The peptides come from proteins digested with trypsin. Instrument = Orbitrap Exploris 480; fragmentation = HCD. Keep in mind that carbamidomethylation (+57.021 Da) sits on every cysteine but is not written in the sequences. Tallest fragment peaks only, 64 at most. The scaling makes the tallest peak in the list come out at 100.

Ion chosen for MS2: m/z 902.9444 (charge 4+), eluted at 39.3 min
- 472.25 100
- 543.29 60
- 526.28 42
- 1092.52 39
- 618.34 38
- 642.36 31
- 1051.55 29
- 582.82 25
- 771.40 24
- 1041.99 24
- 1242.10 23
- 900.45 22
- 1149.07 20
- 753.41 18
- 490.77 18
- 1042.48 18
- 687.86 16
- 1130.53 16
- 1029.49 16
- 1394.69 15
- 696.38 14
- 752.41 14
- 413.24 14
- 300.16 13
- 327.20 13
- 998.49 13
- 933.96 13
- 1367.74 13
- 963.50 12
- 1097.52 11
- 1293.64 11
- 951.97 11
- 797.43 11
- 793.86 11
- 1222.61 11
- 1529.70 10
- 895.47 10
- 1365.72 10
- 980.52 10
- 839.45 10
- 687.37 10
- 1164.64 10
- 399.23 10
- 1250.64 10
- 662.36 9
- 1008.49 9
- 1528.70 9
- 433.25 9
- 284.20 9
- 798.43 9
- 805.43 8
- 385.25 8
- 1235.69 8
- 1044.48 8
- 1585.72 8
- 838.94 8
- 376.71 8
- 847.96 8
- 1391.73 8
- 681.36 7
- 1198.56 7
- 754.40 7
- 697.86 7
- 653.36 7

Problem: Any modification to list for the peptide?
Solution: None.

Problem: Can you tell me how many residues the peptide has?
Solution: Peptide length = 35 residues.

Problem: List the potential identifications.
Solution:
* RELPNAALDALASSLATLDTGPDDATEEEVAPEAR, near certain, 99%

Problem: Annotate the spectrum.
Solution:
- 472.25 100 y4
- 543.29 60 y5
- 526.28 42 b10++
- 1092.52 39 ?
- 618.34 38 b12++
- 642.36 31 y6
- 1051.55 29 b10
- 582.82 25 b11++
- 771.40 24 y7
- 1041.99 24 ?
- 1242.10 23 ?
- 900.45 22 y8
- 1149.07 20 ?
- 753.41 18 b15-NH3++
- 490.77 18 b9++
- 1042.48 18 ?
- 687.86 16 ?
- 1130.53 16 y10
- 1029.49 16 y9
- 1394.69 15 ?
- 696.38 14 b14-H2O++
- 752.41 14 b7
- 413.24 14 internal LDAL
- 300.16 13 internal ALD
- 327.20 13 ?
- 998.49 13 ?
- 933.96 13 ?
- 1367.74 13 ?
- 963.50 12 b9-NH3
- 1097.52 11 ?
- 1293.64 11 ?
- 951.97 11 ?
- 797.43 11 b16++
- 793.86 11 ?
- 1222.61 11 ?
- 1529.70 10 y14 M+1
- 895.47 10 ?
- 1365.72 10 ?
- 980.52 10 b9
- 839.45 10 b17-NH3++
- 687.37 10 ?
- 1164.64 10 b11
- 399.23 10 b3
- 1250.64 10 ?
- 662.36 9 ?
- 1008.49 9 ?
- 1528.70 9 y14
- 433.25 9 b8++
- 284.20 9 ?
- 798.43 9 ?
- 805.43 8 ?
- 385.25 8 ?
- 1235.69 8 b12
- 1044.48 8 ?
- 1585.72 8 y15
- 838.94 8 b17-H2O++
- 376.71 8 b7++
- 847.96 8 b17++
- 1391.73 8 b14-H2O
- 681.36 7 b6
- 1198.56 7 ?
- 754.40 7 ?
- 697.86 7 ?
- 653.36 7 b13-NH3++

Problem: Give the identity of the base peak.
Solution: The ion y4 gives the peak at m/z 472.25; it corresponds to the last 4 residues (PEAR), charge 1+.

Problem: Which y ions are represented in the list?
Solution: y4, y5, y6, y7, y8, y9, y10, y14 and y15.

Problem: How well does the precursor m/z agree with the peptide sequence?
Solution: With a calculated m/z of 902.9445, the error comes to -0.1 ppm.